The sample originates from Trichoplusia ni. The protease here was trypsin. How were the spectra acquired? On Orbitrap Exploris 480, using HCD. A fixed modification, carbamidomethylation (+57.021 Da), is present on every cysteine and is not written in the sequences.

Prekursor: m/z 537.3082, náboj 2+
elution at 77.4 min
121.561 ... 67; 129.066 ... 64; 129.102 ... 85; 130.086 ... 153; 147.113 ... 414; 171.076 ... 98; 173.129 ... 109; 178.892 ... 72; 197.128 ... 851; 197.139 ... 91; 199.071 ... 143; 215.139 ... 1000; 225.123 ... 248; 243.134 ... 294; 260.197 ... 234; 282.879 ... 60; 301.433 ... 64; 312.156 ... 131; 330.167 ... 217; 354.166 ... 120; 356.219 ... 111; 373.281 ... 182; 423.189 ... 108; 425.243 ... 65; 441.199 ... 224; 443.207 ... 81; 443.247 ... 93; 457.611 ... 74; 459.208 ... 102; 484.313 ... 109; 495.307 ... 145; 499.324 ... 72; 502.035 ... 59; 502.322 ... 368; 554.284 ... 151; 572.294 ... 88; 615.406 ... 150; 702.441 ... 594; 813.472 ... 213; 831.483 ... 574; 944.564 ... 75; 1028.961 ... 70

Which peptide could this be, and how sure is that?
ELESIELLK (0.99)

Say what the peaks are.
{"y1-H2O": 129.10, "y1-NH3": 130.09, "y1": 147.11, "a2": 215.14, "b2-H2O": 225.12, "b2": 243.13, "y2": 260.20, "int. LES-H2O": 312.16, "int. LES": 330.17, "b3-H2O": 354.17, "int. IEL": 356.22, "y3": 373.28, "b4-H2O": 441.20, "int. LESI": 443.25, "b4": 459.21, "y4-H2O": 484.31, "y4": 502.32, "b5-H2O": 554.28, "b5": 572.29, "y5": 615.41, "y6": 702.44, "y7-H2O": 813.47, "y7": 831.48, "y8": 944.56}

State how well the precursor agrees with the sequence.
Against the calculated m/z of 537.3081, the error is +0.2 ppm.

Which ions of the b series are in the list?
b2, b4 and b5.

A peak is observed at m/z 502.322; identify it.
The peak at m/z 502.322 belongs to y4, i.e. the last 4 residues (ELLK), charge 1+.